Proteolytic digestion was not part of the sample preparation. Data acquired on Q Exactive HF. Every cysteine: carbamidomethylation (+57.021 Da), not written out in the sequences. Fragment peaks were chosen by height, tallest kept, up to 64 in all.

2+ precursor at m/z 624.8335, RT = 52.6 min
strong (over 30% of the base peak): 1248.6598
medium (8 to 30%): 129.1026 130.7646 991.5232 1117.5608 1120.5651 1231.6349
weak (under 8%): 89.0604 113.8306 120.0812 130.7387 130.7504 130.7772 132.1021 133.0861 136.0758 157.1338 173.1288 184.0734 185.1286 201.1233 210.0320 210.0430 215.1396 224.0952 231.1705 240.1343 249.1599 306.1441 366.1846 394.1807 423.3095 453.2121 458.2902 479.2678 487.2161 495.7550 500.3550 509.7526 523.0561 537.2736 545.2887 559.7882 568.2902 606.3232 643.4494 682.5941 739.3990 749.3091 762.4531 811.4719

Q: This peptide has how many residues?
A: 10 amino acid residues.

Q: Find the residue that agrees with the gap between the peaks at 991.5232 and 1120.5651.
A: The observed gap, 129.0419, agrees with the residue mass of glutamate (E), 129.0426.

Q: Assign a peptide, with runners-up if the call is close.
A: KENDFDRLVL, 99%

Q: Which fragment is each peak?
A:
| m/z | ion |
|---|---|
| 1248.66 | precursor |
| 991.52 | y8 |
| 1120.57 | y9 |
| 1117.56 | b9 |
| 762.45 | y6 |
| 240.13 | b2-H2O |
| 120.08 | imm F |
| 132.10 | y1 |
| 487.22 | b4 |
| 500.36 | y4 |
| 509.75 | b8^2 |
| 231.17 | y2 |
| 749.31 | b6 |
| 453.21 | b7^2 |

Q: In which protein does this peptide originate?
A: Coatomer subunit epsilon (COPE, O14579), residues 293 to 302.

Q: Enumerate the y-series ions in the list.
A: y1, y2, y4, y6, y8 and y9.